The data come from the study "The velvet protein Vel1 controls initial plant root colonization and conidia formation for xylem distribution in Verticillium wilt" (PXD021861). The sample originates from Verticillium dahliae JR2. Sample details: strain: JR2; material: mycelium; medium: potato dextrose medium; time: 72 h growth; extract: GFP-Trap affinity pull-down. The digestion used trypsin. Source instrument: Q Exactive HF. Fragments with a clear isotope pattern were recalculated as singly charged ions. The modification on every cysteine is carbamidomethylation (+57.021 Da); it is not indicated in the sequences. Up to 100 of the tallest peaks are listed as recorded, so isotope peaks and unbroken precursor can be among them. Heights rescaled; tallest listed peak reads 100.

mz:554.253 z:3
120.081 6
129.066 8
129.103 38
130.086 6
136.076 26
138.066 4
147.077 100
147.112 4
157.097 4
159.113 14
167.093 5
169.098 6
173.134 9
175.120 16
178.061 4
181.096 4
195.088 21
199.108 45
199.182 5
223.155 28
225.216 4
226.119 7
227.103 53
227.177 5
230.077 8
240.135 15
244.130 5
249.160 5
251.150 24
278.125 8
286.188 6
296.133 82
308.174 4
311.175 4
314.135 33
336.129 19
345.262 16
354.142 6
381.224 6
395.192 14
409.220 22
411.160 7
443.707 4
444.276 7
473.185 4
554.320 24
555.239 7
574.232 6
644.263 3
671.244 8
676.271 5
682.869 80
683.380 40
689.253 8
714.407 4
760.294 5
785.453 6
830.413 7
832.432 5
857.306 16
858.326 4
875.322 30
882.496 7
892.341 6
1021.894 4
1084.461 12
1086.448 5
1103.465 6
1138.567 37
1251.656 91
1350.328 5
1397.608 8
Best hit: ESHGYDADKVPESVGA
Estimated probability: 0.90
PTMs: none; Molecular formula: C70H105N19O28; Organism: Verticillium dahliae; Order not fixed by the main ion series: E1-H3, K9-V14, G15-A16
Identified fragments:
129.066  y2-H2O
136.076  imm(Y)
147.077  y2
226.119  int SVG-H2O
244.130  int SVG
314.135  int PES
336.129  b3-H2O
354.142  b3
411.160  b4
574.232  b5
671.244  b6-H2O
689.253  b6
760.294  b7
857.306  b8-H2O
875.322  b8
1084.461  b10-H2O
1397.608  b13-H2O